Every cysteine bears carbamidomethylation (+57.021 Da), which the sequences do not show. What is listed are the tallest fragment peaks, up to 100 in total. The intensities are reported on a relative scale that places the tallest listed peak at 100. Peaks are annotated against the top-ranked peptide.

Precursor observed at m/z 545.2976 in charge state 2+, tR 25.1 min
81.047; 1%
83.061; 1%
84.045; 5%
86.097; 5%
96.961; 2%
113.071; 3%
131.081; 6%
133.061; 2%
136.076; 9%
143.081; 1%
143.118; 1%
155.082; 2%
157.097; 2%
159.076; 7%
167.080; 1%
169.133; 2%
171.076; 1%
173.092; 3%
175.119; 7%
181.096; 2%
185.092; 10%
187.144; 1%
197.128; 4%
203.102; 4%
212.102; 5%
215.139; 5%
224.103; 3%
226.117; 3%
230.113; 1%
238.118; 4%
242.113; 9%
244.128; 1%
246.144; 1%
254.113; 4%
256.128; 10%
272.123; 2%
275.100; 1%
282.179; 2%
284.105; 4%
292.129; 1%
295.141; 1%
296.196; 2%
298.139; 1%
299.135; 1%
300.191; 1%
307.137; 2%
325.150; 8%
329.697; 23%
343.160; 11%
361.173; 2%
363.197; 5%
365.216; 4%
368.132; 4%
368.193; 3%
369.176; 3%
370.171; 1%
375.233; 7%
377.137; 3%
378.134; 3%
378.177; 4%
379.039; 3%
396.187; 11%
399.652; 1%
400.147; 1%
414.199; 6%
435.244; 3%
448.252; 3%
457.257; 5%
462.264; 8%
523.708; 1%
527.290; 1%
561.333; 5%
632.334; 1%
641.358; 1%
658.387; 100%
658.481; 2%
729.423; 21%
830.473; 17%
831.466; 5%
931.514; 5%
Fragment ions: 658.387 y6; 329.697 y6(2+); 729.423 y7; 830.473 y8; 343.160 b4-H2O; 185.092 internal TT-H2O; 242.113 b3-H2O; 462.264 y4; 175.119 y1; 159.076 b2; 131.081 a2; 414.199 b5-H2O; 457.257 y9-H2O(2+); 561.333 y5; 363.197 y3; 931.514 y9; 203.102 internal TT; 197.128 internal PV; 365.216 y7(2+); 173.092 internal TA; 361.173 b4; 169.133 internal PV-CO; 155.082 internal TA-H2O; 296.196 internal PVV; 641.358 y6-NH3
Peptide call: ASTTAPVVSTR (firm)
PTMs: none
Calculated mass: 1088.5826 Da
Precursor error: -1.8 ppm
Share of listed intensity explained: 63%
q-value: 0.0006
From protein: Keratin, type II cuticular Hb6 (KRT86, O43790)
Position in protein: 442-452
Protein's organism: Homo sapiens
Termini: one end was not made by the enzyme
Order not shown by the fragments: A1-S2, S9-T10

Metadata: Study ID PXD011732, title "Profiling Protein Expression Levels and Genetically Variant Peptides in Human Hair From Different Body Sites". The sample was prepared from Homo sapiens. The peptides result from digestion with trypsin. Mass spectrometer Q Exactive, fragmentation HCD.